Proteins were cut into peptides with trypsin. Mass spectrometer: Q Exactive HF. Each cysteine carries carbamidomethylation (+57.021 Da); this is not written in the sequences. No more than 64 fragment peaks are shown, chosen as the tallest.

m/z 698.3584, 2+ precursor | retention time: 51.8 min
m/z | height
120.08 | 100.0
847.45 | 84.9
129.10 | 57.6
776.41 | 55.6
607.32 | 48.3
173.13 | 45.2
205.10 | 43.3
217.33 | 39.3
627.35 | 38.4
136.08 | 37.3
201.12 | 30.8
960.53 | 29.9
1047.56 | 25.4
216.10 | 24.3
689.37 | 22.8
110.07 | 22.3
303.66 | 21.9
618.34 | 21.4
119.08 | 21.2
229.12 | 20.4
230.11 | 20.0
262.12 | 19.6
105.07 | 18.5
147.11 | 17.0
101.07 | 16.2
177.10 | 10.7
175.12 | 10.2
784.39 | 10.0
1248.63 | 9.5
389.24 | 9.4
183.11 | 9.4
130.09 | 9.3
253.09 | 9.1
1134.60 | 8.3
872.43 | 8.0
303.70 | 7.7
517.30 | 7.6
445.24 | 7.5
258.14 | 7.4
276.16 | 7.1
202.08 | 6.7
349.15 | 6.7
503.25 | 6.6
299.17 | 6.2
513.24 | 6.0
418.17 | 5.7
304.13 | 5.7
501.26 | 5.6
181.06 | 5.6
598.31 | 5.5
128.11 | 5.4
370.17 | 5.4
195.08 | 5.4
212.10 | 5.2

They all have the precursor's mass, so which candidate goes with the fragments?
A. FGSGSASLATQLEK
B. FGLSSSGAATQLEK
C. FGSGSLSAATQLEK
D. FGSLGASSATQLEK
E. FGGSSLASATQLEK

Answer: E (FGGSSLASATQLEK).

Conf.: very high, 99%
Assigned peaks:
| m/z | ion |
|---|---|
| 101.07 | imm(Q) |
| 120.08 | imm(F) |
| 129.10 | y1-H2O |
| 130.09 | y1-NH3 |
| 147.11 | y1 |
| 173.13 | internal-SL-CO |
| 177.10 | a2 |
| 183.11 | internal-SL-H2O |
| 201.12 | internal-SL |
| 202.08 | internal-GGS |
| 205.10 | b2 |
| 212.10 | internal-TQ-H2O |
| 230.11 | internal-TQ |
| 258.14 | y2-H2O |
| 262.12 | b3 |
| 276.16 | y2 |
| 349.15 | b4 |
| 389.24 | y3 |
| 418.17 | b5-H2O |
| 517.30 | y4 |
| 618.34 | y5 |
| 689.37 | y6 |
| 776.41 | y7 |
| 847.45 | y8 |
| 960.53 | y9 |
| 1047.56 | y10 |
| 1134.60 | y11 |
| 1248.63 | y13 |